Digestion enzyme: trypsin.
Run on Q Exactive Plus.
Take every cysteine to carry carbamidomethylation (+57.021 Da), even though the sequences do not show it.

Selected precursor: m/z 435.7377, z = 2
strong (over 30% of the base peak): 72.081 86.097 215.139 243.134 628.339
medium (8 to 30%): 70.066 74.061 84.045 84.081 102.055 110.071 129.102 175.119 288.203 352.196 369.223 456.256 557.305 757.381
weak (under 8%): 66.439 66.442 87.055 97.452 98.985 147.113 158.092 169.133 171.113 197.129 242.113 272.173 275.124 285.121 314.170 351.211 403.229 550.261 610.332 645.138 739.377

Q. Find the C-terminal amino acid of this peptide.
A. It is arginine (R).

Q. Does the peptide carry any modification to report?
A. No modifications to list.

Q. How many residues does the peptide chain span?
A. 8 amino acid residues.

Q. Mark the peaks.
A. y1 at 175.119; y2 at 272.173; y3 at 369.223; y4 at 456.256; y5 at 557.305; y6 at 628.339; y7 at 757.381; b2 at 243.134; b3 at 314.170; y1-NH3 at 158.092; y3-H2O at 351.211; y3-NH3 at 352.196; y6-H2O at 610.332; y7-H2O at 739.377; a2 at 215.139; imm P at 70.066; imm T at 74.061; imm E-H2O at 84.045; imm L/I at 86.097; imm E at 102.055

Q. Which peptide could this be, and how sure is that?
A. LEATSPPR (very strong, 99%)

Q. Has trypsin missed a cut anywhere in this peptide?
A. Zero.

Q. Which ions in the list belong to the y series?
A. y1, y2, y3, y4, y5, y6 and y7.

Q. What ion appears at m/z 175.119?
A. m/z: 175.119 | Ion: y1 | Description: the last residue (R), charge 1+